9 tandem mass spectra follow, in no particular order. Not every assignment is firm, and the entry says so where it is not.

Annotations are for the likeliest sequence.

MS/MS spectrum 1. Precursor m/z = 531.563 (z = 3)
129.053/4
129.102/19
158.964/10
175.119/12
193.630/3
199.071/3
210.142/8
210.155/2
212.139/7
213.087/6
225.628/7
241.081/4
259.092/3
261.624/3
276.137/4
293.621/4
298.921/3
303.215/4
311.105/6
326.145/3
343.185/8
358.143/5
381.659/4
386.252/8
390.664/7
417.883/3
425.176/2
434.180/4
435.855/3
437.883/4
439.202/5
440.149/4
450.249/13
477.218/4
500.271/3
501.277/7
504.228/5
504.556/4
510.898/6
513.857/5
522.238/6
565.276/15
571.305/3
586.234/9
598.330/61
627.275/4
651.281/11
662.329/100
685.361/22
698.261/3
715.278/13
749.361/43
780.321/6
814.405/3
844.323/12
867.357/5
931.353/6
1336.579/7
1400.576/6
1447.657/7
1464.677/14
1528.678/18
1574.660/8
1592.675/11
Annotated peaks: 175.119 y1 +R; 303.215 y2 +K; 450.249 y3 +M[Oxidation]; 225.628 y3^2+; 565.276 y4 +D; 662.329 y5 +P; 749.361 y6 +S; 504.228 y8^2+ +EE; 651.281 y10^2+ +YM; 586.234 b4; 293.621 b4^2+; 715.278 b5 +E; 358.143 b5^2+; 844.323 b6 +E; 931.353 b7 +S; 386.252 y3-CH4SO; 193.630 y3-CH4SO^2+; 501.277 y4-CH4SO; 598.330 y5-CH4SO; 685.361 y6-CH4SO; 814.405 y7-CH4SO; 1400.576 y11-CH4SO; 1592.675 prec; 213.087 int PD; 241.081 int EE-H2O; 259.092 int EE; 276.137 int M[Oxidation]K
Peptide call: KM[Dioxidation]YMEESPDM[Oxidation]KR
Confidence: 80%
Alternatives: KMYM[Dioxidation]EESPDM[Oxidation]KR 10%
The doubt is over which residue is modified.
Measured neutral mass: 1591.667 Da

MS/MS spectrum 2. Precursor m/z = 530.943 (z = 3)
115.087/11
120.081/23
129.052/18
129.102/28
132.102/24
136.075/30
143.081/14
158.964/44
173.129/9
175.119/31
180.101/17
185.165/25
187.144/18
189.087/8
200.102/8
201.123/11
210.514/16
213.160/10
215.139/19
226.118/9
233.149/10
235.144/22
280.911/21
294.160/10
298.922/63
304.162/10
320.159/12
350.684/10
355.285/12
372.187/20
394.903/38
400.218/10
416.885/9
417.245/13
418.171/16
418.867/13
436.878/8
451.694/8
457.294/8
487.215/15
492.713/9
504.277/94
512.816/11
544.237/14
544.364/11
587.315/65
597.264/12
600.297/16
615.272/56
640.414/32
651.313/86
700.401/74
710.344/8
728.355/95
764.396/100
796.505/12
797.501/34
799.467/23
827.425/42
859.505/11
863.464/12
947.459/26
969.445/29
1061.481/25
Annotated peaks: 175.119 y1 +R; 304.162 y2 +E; 417.245 y3 +L; 504.277 y4 +S; 651.313 y5 +M[Oxidation]; 764.396 y6 +L; 863.464 y7 +V; 372.187 b4; 487.215 b5 +N[Deamidated]; 544.237 b6 +G; 615.272 b7 +A; 728.355 b8 +L; 827.425 b9 +V; 400.218 y3-NH3; 587.315 y5-CH4SO; 700.401 y6-CH4SO; 799.467 y7-CH4SO; 120.081 b3-H2O^2+; 597.264 b7-H2O; 710.344 b8-H2O; 173.129 int SL-CO; 185.165 int LV-CO; 201.123 int SL; 213.160 int LV
Peptide call: AGKDN[Deamidated]GALVLM[Oxidation]SLER
Confidence: 98%
Monoisotopic mass: 1589.8083 Da | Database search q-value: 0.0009 | Measured neutral mass: 1589.807 Da

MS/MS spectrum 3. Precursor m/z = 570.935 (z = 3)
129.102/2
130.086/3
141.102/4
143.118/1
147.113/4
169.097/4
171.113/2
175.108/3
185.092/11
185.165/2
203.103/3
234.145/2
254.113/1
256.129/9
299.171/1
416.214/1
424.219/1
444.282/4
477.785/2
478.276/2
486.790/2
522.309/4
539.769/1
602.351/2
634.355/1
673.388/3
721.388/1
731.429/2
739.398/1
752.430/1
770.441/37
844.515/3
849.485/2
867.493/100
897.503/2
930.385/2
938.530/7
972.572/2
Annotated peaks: 147.113 y1 +K; 416.214 y4 +PDG; 129.102 y1-H2O; 130.086 y1-NH3
Peptide call: [Delta:H(2)C(2)]-DGALHTVESGSGGTPDGK
Confidence: 25%
Measured neutral mass: 1709.783 Da

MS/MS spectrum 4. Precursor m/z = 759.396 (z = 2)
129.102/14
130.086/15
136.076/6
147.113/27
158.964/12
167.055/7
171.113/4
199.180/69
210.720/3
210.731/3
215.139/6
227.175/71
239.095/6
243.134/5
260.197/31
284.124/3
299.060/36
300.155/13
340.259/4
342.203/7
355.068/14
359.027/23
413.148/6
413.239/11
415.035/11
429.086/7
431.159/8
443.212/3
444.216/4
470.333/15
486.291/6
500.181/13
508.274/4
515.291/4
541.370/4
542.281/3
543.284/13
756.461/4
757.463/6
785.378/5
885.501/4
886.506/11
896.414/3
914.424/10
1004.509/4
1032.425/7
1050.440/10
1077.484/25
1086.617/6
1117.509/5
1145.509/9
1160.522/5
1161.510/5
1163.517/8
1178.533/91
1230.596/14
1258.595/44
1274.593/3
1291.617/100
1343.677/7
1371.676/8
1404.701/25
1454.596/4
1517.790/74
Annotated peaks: 147.113 y1 +K; 260.197 y2 +L; 508.274 y4 +PE[Cation:Na]; 785.378 y6 +NY; 914.424 y7 +E; 1077.484 y8 +Y; 1178.533 y9 +T; 1291.617 y10 +I; 1404.701 y11 +L; 227.175 b2 +IL; 340.259 b3 +I; 1258.595 b10; 1371.676 b11 +L; 129.102 y1-H2O; 130.086 y1-NH3; 896.414 y7-H2O; 1160.522 y9-H2O; 1161.510 y9-NH3; 1274.593 y10-NH3; 199.180 a2; 1230.596 a10; 1343.677 a11; 1517.790 prec; 215.139 int IT; 136.076 Y immonium
Peptide call: ILITYENYPELK and a sodium ion in place of a proton (+21.982 Da), position not fixed by the fragments
Confidence: 90%
Measured neutral mass: 1516.777 Da

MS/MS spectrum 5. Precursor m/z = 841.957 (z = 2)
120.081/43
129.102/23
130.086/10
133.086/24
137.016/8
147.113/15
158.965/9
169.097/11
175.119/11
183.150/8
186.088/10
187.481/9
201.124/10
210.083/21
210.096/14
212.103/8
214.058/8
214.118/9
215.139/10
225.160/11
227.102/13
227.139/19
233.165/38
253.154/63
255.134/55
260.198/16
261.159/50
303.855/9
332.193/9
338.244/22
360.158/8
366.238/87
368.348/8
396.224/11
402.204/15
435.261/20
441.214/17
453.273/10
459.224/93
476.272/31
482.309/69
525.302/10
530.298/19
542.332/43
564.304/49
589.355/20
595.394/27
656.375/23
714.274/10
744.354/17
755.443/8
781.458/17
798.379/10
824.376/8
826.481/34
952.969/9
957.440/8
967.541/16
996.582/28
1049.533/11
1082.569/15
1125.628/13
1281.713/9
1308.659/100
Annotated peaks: 147.113 y1 +K; 261.159 y2 +N; 332.193 y3 +A; 542.332 y5 +PL; 656.375 y6 +N; 755.443 y7 +V; 826.481 y8 +A; 996.582 y10 +GI; 1125.628 y11 +E; 1281.713 y13 +GV; 255.134 b2 +[Delta:H(2)C(2)]-LD; 402.204 b3 +F; 459.224 b4 +G; 744.354 b7 +VEG; 129.102 y1-H2O; 130.086 y1-NH3; 525.302 y5-NH3; 441.214 b4-H2O; 227.139 a2; 396.224 int NPLA; 120.081 F immonium
Peptide call: [Delta:H(2)C(2)]-LDFGVEGIAVNPLANK
Confidence: 90%
Monoisotopic mass: 1681.9039 Da | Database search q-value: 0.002 | Measured neutral mass: 1681.899 Da

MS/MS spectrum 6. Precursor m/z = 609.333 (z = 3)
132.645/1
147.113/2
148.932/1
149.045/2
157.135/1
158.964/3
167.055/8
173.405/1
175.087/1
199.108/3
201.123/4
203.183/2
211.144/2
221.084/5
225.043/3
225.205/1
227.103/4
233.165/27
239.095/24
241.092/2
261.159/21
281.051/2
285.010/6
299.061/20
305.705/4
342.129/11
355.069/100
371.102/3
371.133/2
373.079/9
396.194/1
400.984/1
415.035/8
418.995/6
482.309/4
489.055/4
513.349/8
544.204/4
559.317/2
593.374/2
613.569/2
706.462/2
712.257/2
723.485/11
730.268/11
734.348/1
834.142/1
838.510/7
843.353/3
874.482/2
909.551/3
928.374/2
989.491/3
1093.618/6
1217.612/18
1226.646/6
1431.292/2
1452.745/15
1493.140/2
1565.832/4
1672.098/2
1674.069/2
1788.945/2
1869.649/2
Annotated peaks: 147.113 y1 +K; 513.349 y4 +PLR; 305.705 y5^2+ +P; 723.485 y6 +I; 838.510 y7 +D; 909.551 y8 +A; 1226.646 y10 +DW[Oxidation]; 1452.745 y12 +PE; 1565.832 y13 +L; 261.159 b2 +FL; 593.374 y5-NH3; 706.462 y6-NH3; 1093.618 y9-H2O; 233.165 a2; 342.129 int PED; 544.204 int PEDW[Oxidation]; 730.268 int PEDW[Oxidation]AD
Peptide call: FLLPEDW[Oxidation]ADIPPLRK
Confidence: 75%
Measured neutral mass: 1824.977 Da

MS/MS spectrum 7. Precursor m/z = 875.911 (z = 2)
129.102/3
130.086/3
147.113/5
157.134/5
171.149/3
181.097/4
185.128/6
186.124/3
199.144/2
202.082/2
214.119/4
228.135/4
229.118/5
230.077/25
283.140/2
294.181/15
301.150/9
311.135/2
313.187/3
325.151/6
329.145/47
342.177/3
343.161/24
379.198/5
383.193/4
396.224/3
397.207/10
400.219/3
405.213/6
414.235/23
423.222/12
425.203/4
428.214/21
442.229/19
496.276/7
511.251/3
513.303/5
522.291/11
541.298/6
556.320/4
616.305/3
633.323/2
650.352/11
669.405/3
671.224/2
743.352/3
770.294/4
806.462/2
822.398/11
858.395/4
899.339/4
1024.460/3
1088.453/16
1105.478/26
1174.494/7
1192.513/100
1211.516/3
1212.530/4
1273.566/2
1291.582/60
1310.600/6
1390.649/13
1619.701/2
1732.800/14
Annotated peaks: nothing assigned
Peptide call: no peptide assigned
Measured neutral mass: 1749.807 Da

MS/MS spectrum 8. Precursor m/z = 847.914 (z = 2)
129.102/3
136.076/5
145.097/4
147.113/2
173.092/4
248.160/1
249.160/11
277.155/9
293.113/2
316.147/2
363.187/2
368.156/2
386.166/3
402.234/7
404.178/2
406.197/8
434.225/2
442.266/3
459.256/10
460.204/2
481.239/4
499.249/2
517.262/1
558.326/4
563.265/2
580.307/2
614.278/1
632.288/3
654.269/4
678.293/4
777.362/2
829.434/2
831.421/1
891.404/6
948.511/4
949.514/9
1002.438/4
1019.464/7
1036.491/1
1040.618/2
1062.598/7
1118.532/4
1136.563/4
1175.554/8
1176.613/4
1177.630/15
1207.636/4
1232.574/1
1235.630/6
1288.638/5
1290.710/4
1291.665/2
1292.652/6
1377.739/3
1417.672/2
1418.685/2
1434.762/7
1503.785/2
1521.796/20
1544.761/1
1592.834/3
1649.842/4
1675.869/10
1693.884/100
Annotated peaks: 147.113 y1 +K; 363.187 y3 +SE; 434.225 y4 +A; 563.265 y5 +E; 678.293 y6 +D; 777.362 y7 +V; 891.404 y8 +N; 1019.464 y9 +Q; 1118.532 y10 +V; 1175.554 y11 +G; 1288.638 y12 +L; 1417.672 y13 +E; 277.155 b2 +LY; 406.197 b3 +E; 1418.685 b13; 129.102 y1-H2O; 1002.438 y9-NH3; 249.160 a2; 136.076 Y immonium
Peptide call: LYELGVQNVDEASEK selected as M+1
Confidence: 90%
Monoisotopic mass: 1692.8206 Da | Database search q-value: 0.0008 | Measured neutral mass: 1693.813 Da (M+1 peak)

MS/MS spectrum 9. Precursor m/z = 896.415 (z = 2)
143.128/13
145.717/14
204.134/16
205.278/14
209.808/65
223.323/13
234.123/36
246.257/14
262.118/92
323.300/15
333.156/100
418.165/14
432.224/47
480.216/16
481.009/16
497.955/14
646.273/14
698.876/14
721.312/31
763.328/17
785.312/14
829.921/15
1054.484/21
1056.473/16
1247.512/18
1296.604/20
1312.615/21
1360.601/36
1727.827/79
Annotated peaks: 204.134 y2 +GK; 480.216 y4 +M[Oxidation]E; 763.328 y7 +PAD; 1247.512 y11; 1360.601 y12 +I; 262.118 b2 +NF; 333.156 b3 +A; 432.224 b4 +V; 1312.615 b12; 1296.604 y12-CH4SO; 234.123 a2
Peptide call: NFAVIEGYIPADM[Oxidation]EGK + a sodium ion in place of a proton (+21.982 Da) (site open)
Confidence: 40%
Measured neutral mass: 1790.815 Da

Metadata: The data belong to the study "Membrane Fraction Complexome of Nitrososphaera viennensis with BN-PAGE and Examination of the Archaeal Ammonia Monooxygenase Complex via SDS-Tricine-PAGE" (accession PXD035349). This sample is of Nitrososphaera viennensis EN76 origin. The study characterises the membrane protein complexes of the ammonia-oxidizing archaeon Nitrososphaera viennensis to determine the subunit composition of the ammonia monooxygenase (AMO) complex. Membrane proteins from bioreactor-grown cells were separated by blue native PAGE, and gel bands were analysed by proteomics. The main AMO band was further resolved by SDS-Tricine-PAGE, and an AmoC band was digested with trypsin, chymotrypsin or GluC to distinguish AmoC homologs. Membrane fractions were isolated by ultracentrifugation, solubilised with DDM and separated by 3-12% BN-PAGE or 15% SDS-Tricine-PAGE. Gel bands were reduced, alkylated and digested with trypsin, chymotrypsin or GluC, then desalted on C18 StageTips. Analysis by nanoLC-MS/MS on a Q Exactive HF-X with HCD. Enzyme used for proteolysis: trypsin. Peaks come from MaxQuant's processed lists, in which most multiply charged fragments are given as 1+.